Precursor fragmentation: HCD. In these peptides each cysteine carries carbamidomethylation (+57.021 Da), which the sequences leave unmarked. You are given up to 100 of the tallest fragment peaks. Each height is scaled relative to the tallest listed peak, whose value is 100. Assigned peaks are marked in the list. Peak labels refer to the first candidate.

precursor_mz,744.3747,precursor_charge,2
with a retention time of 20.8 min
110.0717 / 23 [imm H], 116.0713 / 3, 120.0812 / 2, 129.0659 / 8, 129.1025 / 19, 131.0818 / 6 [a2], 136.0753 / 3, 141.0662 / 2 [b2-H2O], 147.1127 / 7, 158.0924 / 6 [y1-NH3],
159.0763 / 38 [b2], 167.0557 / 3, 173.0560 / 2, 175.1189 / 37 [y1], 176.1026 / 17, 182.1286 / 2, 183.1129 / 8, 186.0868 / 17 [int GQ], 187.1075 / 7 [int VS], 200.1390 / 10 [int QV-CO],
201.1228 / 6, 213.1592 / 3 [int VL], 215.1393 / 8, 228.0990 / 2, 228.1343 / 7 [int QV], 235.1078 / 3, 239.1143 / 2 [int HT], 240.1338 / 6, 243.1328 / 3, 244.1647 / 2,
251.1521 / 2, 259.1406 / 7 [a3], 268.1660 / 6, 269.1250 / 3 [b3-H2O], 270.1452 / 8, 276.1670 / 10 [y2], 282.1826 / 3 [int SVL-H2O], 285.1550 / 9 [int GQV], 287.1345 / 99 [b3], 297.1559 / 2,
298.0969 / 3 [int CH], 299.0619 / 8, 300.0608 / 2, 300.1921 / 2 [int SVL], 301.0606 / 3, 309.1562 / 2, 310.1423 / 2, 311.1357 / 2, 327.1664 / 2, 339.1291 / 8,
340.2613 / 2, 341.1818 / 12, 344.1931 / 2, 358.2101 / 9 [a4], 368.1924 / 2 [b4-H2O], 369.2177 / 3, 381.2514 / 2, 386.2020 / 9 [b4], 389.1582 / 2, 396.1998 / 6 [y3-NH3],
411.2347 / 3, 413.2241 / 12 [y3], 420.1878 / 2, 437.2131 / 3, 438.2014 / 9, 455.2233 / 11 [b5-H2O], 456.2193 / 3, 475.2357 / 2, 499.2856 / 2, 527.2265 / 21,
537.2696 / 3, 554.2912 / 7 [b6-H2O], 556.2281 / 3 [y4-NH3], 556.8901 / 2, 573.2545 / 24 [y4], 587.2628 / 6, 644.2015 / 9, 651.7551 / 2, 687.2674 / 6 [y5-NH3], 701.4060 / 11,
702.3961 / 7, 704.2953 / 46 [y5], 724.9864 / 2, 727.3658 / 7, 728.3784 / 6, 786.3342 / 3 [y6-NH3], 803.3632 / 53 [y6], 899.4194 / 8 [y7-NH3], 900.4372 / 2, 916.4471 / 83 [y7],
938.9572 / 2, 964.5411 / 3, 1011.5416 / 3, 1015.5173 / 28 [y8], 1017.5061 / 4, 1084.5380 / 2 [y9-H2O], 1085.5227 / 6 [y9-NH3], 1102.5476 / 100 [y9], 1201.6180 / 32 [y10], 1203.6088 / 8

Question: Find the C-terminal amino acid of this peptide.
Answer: Arginine (R).

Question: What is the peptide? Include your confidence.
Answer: TGQVSVLVMCHTR (0.99)

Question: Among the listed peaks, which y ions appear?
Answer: y1, y2, y3, y4, y5, y6, y7, y8, y9 and y10.

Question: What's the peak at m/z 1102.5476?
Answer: m/z 1102.5476 corresponds to y9, i.e. the last 9 residues (SVLVMCHTR), charge 1+.

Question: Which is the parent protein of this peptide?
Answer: Spliceosome RNA helicase DDX39B (DDX39B, Q13838), residues 111 to 123.